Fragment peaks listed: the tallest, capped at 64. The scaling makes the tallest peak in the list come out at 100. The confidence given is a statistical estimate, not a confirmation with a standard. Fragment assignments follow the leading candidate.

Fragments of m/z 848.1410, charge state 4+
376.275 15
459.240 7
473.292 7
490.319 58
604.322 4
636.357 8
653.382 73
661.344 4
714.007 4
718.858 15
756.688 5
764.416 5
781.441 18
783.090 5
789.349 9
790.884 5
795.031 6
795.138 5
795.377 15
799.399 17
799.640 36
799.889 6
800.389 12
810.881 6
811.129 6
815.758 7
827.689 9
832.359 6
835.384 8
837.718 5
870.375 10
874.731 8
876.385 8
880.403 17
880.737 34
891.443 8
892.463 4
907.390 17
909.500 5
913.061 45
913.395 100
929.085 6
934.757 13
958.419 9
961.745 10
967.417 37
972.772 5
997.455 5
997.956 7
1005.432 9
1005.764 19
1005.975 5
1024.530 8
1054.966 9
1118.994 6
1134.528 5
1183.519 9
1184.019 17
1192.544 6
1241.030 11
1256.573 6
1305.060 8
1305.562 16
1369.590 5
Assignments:
y1	376.275
y2	490.319
y3	653.382
y4	781.441
y5	909.500
y6	1024.530
b2	459.240
b8++	604.322
b9++	661.344
b10++	718.858
b11++	800.389
b14++	997.455
b15++	1054.966
b16++	1118.994
b17++	1183.519
b17+++	789.349
b18++	1241.030
b18+++	827.689
b19++	1305.060
b19+++	870.375
b20+++	913.061
b21+++	967.417
b22+++	1005.432
y2-NH3	473.292
y3-NH3	636.357
y4-NH3	764.416
b13-H3PO4++	891.443
b15-H3PO4++	1005.975
b17-H3PO4++	1134.528
b20+++ iso1	913.395
b14++ iso1	997.956
b22+++ iso1	1005.764
b17++ iso1	1184.019
b19++ iso1	1305.562
Putative peptide: (+229.16)-NDIHRDNINDYS(+79.97)LNDQEDQQYNK(+229.16)
ID confidence: 99%
Runners-up: none found
Modifications: a TMT 6/10/11-plex tag on the N-terminus, phosphorylation on S12 and a TMT 6/10/11-plex tag on K23
Formula: C133[13C]8H216N39[15N]2O54P
Monoisotopic mass: 3388.5363 Da
Mass error: -0.4 ppm
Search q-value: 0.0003
Residues the ladder does not order: N1-D2, I3-I8, S12-N14

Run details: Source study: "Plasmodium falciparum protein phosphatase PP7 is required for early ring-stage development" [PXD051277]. The sample originates from Plasmodium falciparum 3D7. Sample conditions: strain: 3D7 DiCre PP7-HA:loxP; material: schizonts (saponin-lysed parasite pellet); medium: RPMI 1640 with Albumax II in human erythrocytes; extract: SMOAC phosphopeptide enrichment, basic reversed-phase fractionation; tmt channels: vehicle (DMSO) vs rapamycin-induced PP7 disruption, 5 each; fraction: fraction 4. Digestion enzyme: trypsin. MS/MS on Orbitrap Eclipse, fragmentation by CID.